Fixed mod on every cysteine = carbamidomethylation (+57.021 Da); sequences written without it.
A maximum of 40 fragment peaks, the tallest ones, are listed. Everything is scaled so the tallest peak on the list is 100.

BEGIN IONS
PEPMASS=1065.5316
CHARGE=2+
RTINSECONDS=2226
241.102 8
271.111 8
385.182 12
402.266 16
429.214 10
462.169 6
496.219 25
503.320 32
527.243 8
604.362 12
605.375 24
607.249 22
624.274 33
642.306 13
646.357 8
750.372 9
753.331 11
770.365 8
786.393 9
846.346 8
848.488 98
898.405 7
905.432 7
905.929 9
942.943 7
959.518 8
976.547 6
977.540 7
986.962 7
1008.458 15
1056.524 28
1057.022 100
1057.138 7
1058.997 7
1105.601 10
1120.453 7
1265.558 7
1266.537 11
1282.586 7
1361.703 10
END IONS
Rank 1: QQQQQQQQEQPFTTVVGK, probability 90%
Elemental formula: C90H144N28O32 | Calculated monoisotopic mass: 2129.0501 Da | Mass error: -0.7 ppm | Cleavages seen: 8 of 17 | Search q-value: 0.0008 | Observed mass: 2129.049 Da
Labelled peaks: precursor-NH3++ 1057.022; y8 848.488; b5-NH3 624.274; y5 503.320; precursor-H2O++ 1056.524; b4-NH3 496.219; y4 402.266; b8-NH3 1008.458; b3 385.182; y6 604.362; y10 1105.601; y12 1361.703; y9-NH3 959.518; b10 1282.586; b10-NH3 1265.558; y9 976.547

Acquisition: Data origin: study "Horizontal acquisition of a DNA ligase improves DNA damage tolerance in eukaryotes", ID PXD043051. Organism(s): Adineta vaga. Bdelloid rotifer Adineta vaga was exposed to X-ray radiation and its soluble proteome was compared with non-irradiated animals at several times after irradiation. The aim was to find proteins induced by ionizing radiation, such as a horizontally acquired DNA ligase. Recorded for this sample: material: whole animal soluble protein extract. Enzymatic digestion was performed using trypsin. For these measurements the instrument was timsTOF Pro.